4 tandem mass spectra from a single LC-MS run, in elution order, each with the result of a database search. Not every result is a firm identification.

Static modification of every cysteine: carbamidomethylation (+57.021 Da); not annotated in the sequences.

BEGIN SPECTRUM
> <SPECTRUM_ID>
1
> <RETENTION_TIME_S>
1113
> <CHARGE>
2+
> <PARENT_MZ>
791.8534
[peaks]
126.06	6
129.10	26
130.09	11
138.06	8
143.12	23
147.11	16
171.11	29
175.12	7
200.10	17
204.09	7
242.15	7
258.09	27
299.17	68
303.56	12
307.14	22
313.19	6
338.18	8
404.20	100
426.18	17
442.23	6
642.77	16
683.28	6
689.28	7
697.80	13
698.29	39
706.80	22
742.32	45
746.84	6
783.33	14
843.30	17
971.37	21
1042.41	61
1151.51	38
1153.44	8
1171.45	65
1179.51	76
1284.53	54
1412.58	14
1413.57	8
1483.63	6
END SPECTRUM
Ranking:
#1 VAQLEAQCQEPCK with a sodium ion in place of a proton (+21.982 Da) (unlocalised) | 90%
Explained peaks: 404.20 = y3, 1179.51 = b10, 299.17 = b3, 1171.45 = y9, 1042.41 = y8, 1284.53 = y10, 742.32 = y12^2, 698.29 = y11-NH3^2, 1151.51 = a10, 171.11 = b2, 258.09 = int PC, 129.10 = y1-H2O, 143.12 = a2, 307.14 = y2, 706.80 = y11^2, 971.37 = y7, 200.10 = int AQ, 843.30 = y6, 147.11 = y1, 642.77 = y10^2, 783.33 = prec-NH3^2, 1412.58 = y11, 697.80 = y11-H2O^2, 130.09 = y1-NH3, 1153.44 = y9-H2O, 242.15 = int QL, 442.23 = int AQLE, 313.19 = int AQL, 683.28 = y5, 1483.63 = y12

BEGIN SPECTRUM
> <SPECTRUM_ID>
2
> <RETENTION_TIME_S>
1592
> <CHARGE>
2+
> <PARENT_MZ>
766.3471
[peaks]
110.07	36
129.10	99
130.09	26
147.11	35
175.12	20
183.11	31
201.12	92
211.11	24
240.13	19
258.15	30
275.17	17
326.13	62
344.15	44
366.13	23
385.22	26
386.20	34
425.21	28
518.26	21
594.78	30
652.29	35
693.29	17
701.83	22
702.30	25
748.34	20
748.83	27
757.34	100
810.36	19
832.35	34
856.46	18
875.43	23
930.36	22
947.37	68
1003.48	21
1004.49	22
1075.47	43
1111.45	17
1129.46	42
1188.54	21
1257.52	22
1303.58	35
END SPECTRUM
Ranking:
#1 EVDLKDYEDQQK, carrying a sodium ion in place of a proton (+21.982 Da) at an undetermined site | 90%
Explained peaks: 757.34 = prec-H2O^2, 129.10 = y1-H2O, 201.12 = a2, 947.37 = y7, 326.13 = b3-H2O, 344.15 = b3, 1075.47 = y8, 1129.46 = b9, 147.11 = y1, 1303.58 = y10, 652.29 = y10^2, 832.35 = y6, 386.20 = y3-NH3, 594.78 = y9^2, 258.15 = y2-NH3, 385.22 = y3-H2O, 130.09 = y1-NH3, 211.11 = b2-H2O, 1257.52 = b10, 701.83 = y11^2, 930.36 = y7-NH3, 518.26 = y4, 1188.54 = y9, 275.17 = y2, 1111.45 = b9-H2O, 693.29 = b11^2

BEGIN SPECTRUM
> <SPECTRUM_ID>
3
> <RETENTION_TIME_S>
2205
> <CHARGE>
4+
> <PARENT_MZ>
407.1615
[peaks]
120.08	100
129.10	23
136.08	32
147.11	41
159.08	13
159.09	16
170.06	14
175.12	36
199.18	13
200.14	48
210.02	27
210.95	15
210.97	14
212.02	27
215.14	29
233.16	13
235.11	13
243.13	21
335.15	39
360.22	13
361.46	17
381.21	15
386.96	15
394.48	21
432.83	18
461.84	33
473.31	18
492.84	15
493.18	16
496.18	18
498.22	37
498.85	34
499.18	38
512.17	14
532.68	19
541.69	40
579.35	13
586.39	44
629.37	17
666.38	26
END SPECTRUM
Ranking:
#1 LESDVSAQMEYCR + a calcium ion in place of two protons (+37.947 Da) (site open) | 40%
Explained peaks: 541.69 = y8^2, 335.15 = y2, 498.22 = y3, 175.12 = y1, 136.08 = Imm-Y, 215.14 = a2, 243.13 = b2, 532.68 = y8-H2O^2

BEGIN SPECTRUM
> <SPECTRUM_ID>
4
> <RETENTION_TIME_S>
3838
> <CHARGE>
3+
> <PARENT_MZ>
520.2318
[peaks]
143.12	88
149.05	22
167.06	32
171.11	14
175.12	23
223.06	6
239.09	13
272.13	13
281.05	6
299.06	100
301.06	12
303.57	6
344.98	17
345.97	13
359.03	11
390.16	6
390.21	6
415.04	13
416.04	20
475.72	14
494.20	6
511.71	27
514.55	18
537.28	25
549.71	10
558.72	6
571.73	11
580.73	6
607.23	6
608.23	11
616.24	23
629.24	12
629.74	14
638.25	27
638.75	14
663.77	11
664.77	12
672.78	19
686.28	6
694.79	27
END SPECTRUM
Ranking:
#1 GLIDEVNQDFTNR + a calcium ion in place of two protons (+37.947 Da) (site open) | 90%
Explained peaks: 143.12 = a2, 694.79 = y11^2, 638.25 = y10^2, 537.28 = y4, 175.12 = y1, 514.55 = prec-NH3^3, 171.11 = b2, 629.74 = y10-NH3^2, 272.13 = y2-NH3, 629.24 = y10-H2O^2, 571.73 = y9-H2O^2, 686.28 = y11-NH3^2, 580.73 = y9^2, 390.21 = y3

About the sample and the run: Material from Homo sapiens was analysed. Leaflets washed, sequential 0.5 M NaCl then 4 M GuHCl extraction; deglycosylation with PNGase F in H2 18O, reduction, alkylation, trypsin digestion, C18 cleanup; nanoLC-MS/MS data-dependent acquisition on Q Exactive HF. Experimental condition: material: aortic valve leaflet; extract: 4 M guanidine hydrochloride extract (core matrisome), deglycosylated. Proteolytic enzyme: trypsin. Spectra from Q Exactive HF, fragmentation method HCD.